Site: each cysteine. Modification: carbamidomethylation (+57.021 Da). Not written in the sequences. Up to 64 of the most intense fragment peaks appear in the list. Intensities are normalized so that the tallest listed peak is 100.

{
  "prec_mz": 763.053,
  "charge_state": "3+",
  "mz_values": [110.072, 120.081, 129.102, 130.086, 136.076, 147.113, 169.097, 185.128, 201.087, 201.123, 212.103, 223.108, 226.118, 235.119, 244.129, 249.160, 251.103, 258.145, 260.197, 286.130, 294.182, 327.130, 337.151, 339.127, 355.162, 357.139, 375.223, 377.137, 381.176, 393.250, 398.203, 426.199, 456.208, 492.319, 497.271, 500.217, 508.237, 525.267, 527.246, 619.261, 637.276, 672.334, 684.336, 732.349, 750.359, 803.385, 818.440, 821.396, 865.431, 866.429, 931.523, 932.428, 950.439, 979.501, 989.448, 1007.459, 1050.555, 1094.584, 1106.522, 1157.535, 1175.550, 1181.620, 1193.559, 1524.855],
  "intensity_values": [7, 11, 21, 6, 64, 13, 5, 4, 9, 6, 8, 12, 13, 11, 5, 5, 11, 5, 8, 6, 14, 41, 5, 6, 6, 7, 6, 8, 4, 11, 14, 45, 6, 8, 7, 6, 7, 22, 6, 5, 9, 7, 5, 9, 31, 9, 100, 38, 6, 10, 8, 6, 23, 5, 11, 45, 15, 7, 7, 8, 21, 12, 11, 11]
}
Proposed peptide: HPCLELAEGVSYIPNDVVFK (50%); alternatively HPCLEIAEGVSYIPNDVVFK (50%)
Precursor neutral mass: 2286.137 Da
Interpreted peaks for the first candidate: H immonium at 110.072, F immonium at 120.081, y1-H2O at 129.102, y1-NH3 at 130.086, Y immonium at 136.076, y1 at 147.113, internal LA at 185.128, internal AE at 201.087, internal PN at 212.103, internal SY-CO at 223.108, internal GVS-H2O at 226.118, b2 at 235.119, internal GVS at 244.129, internal SY at 251.103, y2 at 294.182, internal PND at 327.130, b3-H2O at 377.137, y3 at 393.250, internal PNDV at 426.199, y4 at 492.319, internal PCLE at 500.217, b4 at 508.237, internal PNDVV at 525.267, b5-H2O at 619.261, b5 at 637.276, internal PNDVVF at 672.334, internal PCLELA at 684.336, b6-H2O at 732.349, b6 at 750.359, b7-H2O at 803.385, y7 at 818.440, b7 at 821.396, y8 at 931.523, b8-H2O at 932.428, b8 at 950.439, b9-H2O at 989.448, b9 at 1007.459, y9 at 1094.584, b10 at 1106.522, b11-H2O at 1175.550, y10 at 1181.620, b11 at 1193.559

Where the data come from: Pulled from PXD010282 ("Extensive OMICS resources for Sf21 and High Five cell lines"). Organisms in this study: Spodoptera frugiperda and Trichoplusia ni. Experimental condition: strain: Sf21; material: cells; extract: tryptic peptides, high pH reversed-phase prefractionated; method: MaxQuant Andromeda peak list, HCD FTMS. Enzyme: trypsin. Fragment peaks have been charge-reduced to 1+ wherever their charge could be determined.